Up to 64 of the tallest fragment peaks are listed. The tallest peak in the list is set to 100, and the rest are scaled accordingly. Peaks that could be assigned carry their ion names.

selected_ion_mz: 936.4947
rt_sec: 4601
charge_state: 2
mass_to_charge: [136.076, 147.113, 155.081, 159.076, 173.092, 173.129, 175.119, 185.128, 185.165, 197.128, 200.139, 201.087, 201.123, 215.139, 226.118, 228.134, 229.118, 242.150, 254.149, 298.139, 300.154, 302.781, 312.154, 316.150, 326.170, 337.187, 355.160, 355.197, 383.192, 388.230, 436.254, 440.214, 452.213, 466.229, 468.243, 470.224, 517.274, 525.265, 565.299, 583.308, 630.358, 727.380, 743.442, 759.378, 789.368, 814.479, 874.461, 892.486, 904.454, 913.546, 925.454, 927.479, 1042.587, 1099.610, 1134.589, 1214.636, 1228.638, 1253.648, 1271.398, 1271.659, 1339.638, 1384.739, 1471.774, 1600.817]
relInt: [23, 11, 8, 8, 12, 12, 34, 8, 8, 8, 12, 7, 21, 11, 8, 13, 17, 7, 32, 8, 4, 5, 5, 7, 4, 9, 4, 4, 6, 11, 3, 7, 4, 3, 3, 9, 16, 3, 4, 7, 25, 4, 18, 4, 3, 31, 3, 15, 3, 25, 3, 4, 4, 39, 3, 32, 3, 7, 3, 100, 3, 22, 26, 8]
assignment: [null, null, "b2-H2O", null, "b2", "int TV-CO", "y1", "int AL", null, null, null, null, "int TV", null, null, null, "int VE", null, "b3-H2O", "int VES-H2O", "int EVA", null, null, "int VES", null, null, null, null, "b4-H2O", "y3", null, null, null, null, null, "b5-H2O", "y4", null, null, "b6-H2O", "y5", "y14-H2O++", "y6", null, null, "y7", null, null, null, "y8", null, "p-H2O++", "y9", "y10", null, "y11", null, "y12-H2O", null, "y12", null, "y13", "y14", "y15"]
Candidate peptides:
  ATVESLGN[Deamidated]GEVALLENVR	99%
Formula: C79H134N22O30
Error: +6.0 ppm
Cleavages seen: 15 of 17
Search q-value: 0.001
Measured neutral mass: 1870.975 Da
Stretches of unproven order: A1-T2, N16-V17

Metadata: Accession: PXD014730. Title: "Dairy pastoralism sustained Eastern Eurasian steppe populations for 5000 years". Digestion: trypsin. For these measurements the instrument was Q Exactive.